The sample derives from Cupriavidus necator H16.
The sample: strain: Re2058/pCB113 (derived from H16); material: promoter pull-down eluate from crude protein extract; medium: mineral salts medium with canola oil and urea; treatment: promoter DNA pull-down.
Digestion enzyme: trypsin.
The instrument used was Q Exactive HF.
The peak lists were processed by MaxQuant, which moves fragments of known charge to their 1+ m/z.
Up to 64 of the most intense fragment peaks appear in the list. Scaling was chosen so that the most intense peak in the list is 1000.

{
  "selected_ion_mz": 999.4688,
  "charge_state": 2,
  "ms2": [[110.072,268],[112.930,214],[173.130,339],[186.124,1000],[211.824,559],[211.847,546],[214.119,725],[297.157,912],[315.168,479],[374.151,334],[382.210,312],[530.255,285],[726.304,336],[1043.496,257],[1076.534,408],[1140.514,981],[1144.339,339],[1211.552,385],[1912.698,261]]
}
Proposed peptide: NVTVNC(cam)VAPGFIDTDM(ox)TK [good]
Mods: carbamidomethylation on C6 and oxidation on M16
Calculated monoisotopic mass: 1996.9234 Da
Bond coverage: 5 of 17
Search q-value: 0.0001
Peak assignments: a2 at 186.124; y10 at 1140.514; b3-18 at 297.157; b2 at 214.119; b3 at 315.168; y10-64 at 1076.534; y11 at 1211.552; y6 at 726.304; int(VNC(cam)) at 374.151